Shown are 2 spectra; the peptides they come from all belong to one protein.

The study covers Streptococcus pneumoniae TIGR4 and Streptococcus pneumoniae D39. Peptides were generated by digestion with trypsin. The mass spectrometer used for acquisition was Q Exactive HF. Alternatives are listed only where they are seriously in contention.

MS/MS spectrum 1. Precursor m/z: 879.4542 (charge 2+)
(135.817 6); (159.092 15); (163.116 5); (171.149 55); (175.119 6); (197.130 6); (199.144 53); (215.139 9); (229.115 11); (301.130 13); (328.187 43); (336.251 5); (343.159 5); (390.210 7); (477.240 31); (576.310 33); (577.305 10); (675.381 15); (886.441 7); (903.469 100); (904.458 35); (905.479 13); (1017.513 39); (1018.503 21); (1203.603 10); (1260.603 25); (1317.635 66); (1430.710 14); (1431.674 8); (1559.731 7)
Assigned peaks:
m/z 175.12: y1 +R
m/z 390.21: y3 +SQ
m/z 477.24: y4 +S
m/z 576.31: y5 +V
m/z 675.38: y6 +V
m/z 903.47: y8 +PM
m/z 1017.51: y9 +N
m/z 1203.60: y10 +W
m/z 1260.60: y11 +G
m/z 1317.64: y12 +G
m/z 1430.71: y13 +I
m/z 199.14: b2 +VV
m/z 328.19: b3 +E
m/z 886.44: y8-NH3
m/z 171.15: a2
m/z 301.13: internal-WN
m/z 159.09: imm W
Best candidate: VVEIGGWNPMVVSSQR
Match probability: 99%

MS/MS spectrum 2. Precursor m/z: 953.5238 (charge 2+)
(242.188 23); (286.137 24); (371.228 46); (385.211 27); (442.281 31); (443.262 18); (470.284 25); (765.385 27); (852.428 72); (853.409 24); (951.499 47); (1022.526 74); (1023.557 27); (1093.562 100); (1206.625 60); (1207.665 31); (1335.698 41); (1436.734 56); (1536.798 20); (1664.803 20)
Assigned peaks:
m/z 442.28: y4
m/z 852.43: y8
m/z 951.50: y9 +V
m/z 1022.53: y10 +A
m/z 1093.56: y11 +A
m/z 1335.70: y13 +EL
m/z 1436.73: y14 +T
m/z 242.19: b2 +IK
m/z 371.23: b3 +E
Best candidate: IKEVTELAAVSGHEAPVR
Match probability: 99%

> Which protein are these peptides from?
Glutamyl aminopeptidase PepA (pepA, A0A0H2ZP50, Streptococcus pneumoniae).

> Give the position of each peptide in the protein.
IKEVTELAAVSGHEAPVR (8-25), VVEIGGWNPMVVSSQR (85-100).

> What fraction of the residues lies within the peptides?
They account for 34 of the protein's 354 residues (10%).